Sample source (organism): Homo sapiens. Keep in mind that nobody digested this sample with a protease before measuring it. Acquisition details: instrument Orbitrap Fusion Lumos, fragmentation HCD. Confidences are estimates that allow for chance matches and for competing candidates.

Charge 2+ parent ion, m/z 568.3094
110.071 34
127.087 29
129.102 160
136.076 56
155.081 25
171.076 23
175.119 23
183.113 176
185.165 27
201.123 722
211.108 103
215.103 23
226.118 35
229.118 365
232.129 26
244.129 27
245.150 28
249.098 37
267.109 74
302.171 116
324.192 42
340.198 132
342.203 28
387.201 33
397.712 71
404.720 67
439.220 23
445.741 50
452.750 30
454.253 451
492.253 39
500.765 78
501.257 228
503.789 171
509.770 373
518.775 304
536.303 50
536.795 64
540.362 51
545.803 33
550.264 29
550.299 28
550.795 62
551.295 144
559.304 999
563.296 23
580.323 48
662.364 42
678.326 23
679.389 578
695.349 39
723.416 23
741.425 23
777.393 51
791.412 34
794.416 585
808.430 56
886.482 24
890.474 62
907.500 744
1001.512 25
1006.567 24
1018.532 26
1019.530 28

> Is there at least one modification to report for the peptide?
Modifications to report: none.

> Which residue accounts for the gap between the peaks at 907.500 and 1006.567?
The peaks are 99.067 apart, matching valine (V) with residue mass 99.068.

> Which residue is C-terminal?
That is valine (V).

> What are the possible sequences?
EVLDKRYNV
Probability: 0.99

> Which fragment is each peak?
136.076: imm Y, 201.123: a(2)+, 211.108: b(2)-H2O+, 215.103: y(2)-NH3+, 229.118: b(2)+, 232.129: y(2)+, 244.129: int(DK), 324.192: b(3)-H2O+, 340.198: y(5)++, 342.203: b(3)+, 397.712: y(6)++, 439.220: b(4)-H2O+, 445.741: y(7)-NH3++, 452.750: b(7)++, 454.253: y(7)++, 500.765: b(8)-H2O++, 501.257: b(8)-NH3++, 503.789: y(8)++, 509.770: b(8)++, 551.295: y(4)+, 559.304: p-H2O++, 563.296: int(DKRY), 662.364: y(5)-NH3+, 679.389: y(5)+, 723.416: b(6)-H2O+, 741.425: b(6)+, 777.393: y(6)-NH3+, 794.416: y(6)+, 886.482: b(7)-H2O+, 890.474: y(7)-NH3+, 907.500: y(7)+, 1001.512: b(8)-NH3+, 1006.567: y(8)+, 1018.532: b(8)+, 1019.530: b(8)+ isotope

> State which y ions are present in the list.
y2, y4, y5, y6, y7 and y8.

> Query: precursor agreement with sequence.
Against the calculated m/z of 568.3089, the error is +0.8 ppm.